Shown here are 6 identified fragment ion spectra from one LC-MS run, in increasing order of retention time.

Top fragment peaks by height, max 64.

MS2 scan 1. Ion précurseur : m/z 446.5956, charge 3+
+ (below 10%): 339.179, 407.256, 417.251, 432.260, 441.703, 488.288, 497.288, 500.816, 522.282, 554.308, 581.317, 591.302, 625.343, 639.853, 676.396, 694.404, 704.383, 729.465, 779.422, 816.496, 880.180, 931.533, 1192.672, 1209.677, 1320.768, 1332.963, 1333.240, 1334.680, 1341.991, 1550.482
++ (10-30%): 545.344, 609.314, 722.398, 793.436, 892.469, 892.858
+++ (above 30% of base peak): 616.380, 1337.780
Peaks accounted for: 1337.780 is p, 616.380 is y5, 722.398 is b6, 609.314 is b5, 545.344 is y4, 793.436 is b7, 432.260 is y3, 729.465 is y6, 522.282 is b4, 694.404 is a6, 591.302 is b5-H2O, 816.496 is y7, 704.383 is b6-H2O, 407.256 is b3, 581.317 is a5, 931.533 is y8
Call: RLHDSLAIERK, probability 99%
Cleavages seen: 6 of 10 | Protein: Signal peptidase complex subunit 2 (SPCS2, Q15005)

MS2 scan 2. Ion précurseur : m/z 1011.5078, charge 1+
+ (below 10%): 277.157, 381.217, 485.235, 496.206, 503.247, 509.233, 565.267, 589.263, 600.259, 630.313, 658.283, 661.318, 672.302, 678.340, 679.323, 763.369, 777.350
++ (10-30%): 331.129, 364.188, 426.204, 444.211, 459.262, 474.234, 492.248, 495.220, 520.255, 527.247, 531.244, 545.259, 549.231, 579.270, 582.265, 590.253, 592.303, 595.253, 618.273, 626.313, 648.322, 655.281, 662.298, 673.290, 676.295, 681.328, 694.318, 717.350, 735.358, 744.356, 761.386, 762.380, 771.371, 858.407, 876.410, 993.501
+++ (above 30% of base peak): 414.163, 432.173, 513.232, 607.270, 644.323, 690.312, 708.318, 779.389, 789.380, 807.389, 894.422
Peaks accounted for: 789.380 is b7-H2O, 690.312 is b6-H2O, 807.389 is b7, 708.318 is b6, 607.270 is b5, 432.173 is internal SQDT, 894.422 is b8, 779.389 is a7, 735.358 is y7, 492.248 is b4, 876.410 is b8-H2O, 648.322 is y6, 993.501 is p-H2O, 717.350 is y7-H2O, 331.129 is internal SQD, 474.234 is b4-H2O, 590.253 is b5-NH3, 444.211 is internal LSQD, 364.188 is b3, 520.255 is y5, 579.270 is a5, 630.313 is y6-H2O, 277.157 is b2, 589.263 is b5-H2O
Call: YLSQDTVSV, probability 99%
Cleavages seen: 7 of 8 | Protein: Cathepsin D (CTSD, P07339)

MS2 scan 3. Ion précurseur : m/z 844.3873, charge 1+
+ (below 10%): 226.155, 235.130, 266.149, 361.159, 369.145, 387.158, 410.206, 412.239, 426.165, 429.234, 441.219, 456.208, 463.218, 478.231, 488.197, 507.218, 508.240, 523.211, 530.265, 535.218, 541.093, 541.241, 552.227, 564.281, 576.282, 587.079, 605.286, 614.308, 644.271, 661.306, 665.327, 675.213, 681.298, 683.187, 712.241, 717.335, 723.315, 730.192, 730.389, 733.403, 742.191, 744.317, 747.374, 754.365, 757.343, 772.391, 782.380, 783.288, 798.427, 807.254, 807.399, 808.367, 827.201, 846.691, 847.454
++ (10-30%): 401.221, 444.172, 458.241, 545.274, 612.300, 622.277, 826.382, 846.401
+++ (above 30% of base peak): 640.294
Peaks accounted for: 640.294 is b7, 401.221 is y3, 826.382 is p-H2O, 545.274 is y5, 612.300 is a7, 458.241 is y4, 622.277 is b7-H2O, 444.172 is b5, 523.211 is b6-H2O, 757.343 is y7, 426.165 is b5-H2O, 369.145 is b4-H2O, 387.158 is b4, 541.241 is b6
Call: SPDSGPVW, probability 99%
Cleavages seen: 6 of 7 | Protein: Cytochrome P450 1A1 (CYP1A1, P04798)

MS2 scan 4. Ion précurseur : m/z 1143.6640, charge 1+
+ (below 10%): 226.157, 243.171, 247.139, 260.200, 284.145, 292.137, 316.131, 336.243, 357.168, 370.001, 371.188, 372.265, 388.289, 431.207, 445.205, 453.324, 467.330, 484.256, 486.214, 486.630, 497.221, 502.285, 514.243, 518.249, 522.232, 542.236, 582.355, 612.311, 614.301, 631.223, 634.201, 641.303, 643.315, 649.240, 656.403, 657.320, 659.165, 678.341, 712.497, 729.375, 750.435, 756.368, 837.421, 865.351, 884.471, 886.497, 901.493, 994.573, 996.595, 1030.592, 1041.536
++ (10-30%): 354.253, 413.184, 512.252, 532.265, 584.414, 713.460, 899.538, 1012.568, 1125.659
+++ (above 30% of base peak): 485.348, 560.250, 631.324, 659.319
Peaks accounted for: 659.319 is b5, 485.348 is y4, 560.250 is b4, 631.324 is a5, 512.252 is internal PWEV, 413.184 is internal PWE, 584.414 is y5, 354.253 is internal PKK, 713.460 is y6, 1012.568 is b8, 532.265 is a4, 899.538 is y7, 1125.659 is p-H2O, 756.368 is b6, 996.595 is y8, 260.200 is y2, 453.324 is internal VPKK, 388.289 is y3, 431.207 is b3, 284.145 is internal PW, 542.236 is b4-H2O, 884.471 is b7, 641.303 is b5-H2O, 226.157 is internal PK, 316.131 is internal WE, 994.573 is b8-H2O, 467.330 is y4-H2O
Call: FPWEVPKKL, probability 99%
Cleavages seen: 8 of 8 | Protein: S-adenosylmethionine synthase isoform type-2 (MAT2A, P31153)

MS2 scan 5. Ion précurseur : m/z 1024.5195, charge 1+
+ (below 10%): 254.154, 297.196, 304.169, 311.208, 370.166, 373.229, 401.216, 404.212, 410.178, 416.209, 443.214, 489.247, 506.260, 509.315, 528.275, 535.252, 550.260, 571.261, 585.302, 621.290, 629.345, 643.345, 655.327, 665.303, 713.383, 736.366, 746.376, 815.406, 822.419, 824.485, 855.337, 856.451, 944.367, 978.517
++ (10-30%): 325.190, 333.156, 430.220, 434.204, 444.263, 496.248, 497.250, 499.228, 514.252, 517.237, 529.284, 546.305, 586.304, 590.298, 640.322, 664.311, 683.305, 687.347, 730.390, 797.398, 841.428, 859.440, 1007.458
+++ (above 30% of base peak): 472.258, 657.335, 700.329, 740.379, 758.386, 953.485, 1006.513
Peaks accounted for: 657.335 is b7, 472.258 is b5, 953.485 is y9, 700.329 is y6, 758.386 is b8, 1006.513 is p-H2O, 740.379 is b8-H2O, 859.440 is b9, 841.428 is b9-H2O, 529.284 is b6, 434.204 is internal FGQT, 325.190 is b4, 444.263 is a5, 333.156 is internal FGQ, 640.322 is b7-NH3, 683.305 is y6-NH3, 586.304 is internal PGVFGQ, 730.390 is a8, 496.248 is y4, 297.196 is a4, 629.345 is a7, 535.252 is y5-H2O, 304.169 is internal GVF, 254.154 is internal PGV, 856.451 is y8, 401.216 is internal PGVF
Call: APGVFGQTTF, probability 99%
Cleavages seen: 8 of 9 | Protein: Nuclear pore complex protein Nup214 (NUP214, P35658)

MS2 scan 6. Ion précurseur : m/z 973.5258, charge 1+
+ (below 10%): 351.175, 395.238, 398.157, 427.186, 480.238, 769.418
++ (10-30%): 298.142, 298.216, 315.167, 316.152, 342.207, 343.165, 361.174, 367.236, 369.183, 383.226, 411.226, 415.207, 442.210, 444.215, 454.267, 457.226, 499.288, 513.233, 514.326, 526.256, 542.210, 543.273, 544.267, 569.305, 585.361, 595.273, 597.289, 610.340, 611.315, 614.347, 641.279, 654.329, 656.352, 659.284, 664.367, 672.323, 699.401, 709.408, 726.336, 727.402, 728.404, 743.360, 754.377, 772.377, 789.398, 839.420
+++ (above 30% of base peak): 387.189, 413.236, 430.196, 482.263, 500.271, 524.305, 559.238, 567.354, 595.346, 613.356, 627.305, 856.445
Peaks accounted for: 500.271 is b5, 482.263 is b5-H2O, 856.445 is b8, 595.346 is b6-H2O, 413.236 is b4, 613.356 is b6, 430.196 is internal DSLN, 343.165 is y3-H2O, 316.152 is internal LDS, 298.142 is internal LDS-H2O, 585.361 is a6, 772.377 is y7-NH3, 342.207 is internal LLD, 839.420 is b8-NH3, 659.284 is y6-NH3, 544.267 is y5-NH3, 789.398 is y7, 315.167 is internal SLN, 361.174 is y3, 543.273 is y5-H2O, 444.215 is internal SLNE, 457.226 is y4-NH3, 727.402 is b7, 298.216 is b3, 699.401 is a7, 395.238 is b4-H2O
Call: ALLDSLNEV, probability 99%
Cleavages seen: 7 of 8 | Protein: Dystonin (DST, Q03001)

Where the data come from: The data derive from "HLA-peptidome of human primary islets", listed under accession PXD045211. Organism: Homo sapiens. A protease was not used on the sample before the peptides were measured. Instrument for these spectra: timsTOF SCP.